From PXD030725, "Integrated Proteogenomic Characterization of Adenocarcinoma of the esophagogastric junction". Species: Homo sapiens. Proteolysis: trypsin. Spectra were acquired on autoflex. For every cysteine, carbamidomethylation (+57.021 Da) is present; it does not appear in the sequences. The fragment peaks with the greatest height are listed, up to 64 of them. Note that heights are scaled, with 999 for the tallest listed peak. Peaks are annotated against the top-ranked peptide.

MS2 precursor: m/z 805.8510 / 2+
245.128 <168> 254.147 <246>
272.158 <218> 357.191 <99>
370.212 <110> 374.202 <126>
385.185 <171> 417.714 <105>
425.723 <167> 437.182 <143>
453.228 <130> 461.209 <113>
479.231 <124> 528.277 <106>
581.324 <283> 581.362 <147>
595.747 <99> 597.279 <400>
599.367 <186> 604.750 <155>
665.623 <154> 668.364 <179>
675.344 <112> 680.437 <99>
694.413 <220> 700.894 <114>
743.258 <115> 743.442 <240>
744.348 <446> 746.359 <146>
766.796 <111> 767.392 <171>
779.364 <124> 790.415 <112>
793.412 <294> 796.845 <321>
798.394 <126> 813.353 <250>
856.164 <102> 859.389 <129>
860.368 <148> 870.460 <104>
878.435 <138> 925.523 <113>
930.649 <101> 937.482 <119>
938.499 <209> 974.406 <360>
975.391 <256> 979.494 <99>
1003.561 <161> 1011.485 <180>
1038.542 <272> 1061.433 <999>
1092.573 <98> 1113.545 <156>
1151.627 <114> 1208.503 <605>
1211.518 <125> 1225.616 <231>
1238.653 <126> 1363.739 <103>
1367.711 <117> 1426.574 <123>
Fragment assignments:
ion	m/z
b3-H2O	254.147
b3	272.158
b4-H2O	385.185
y3	453.228
int(LSMF)	479.231
y10-H2O^2+	595.747
y5	597.279
y10^2+	604.750
y6	744.348
p-H2O^2+	796.845
y7	859.389
y8	974.406
y9	1061.433
y10	1208.503
y12	1426.574
Shortlist:
1) ALSMFSDDFGSFMR | 99%
Chemical formula: C71H103N17O22S2
Error: -1.9 ppm
Intensity explained: 38%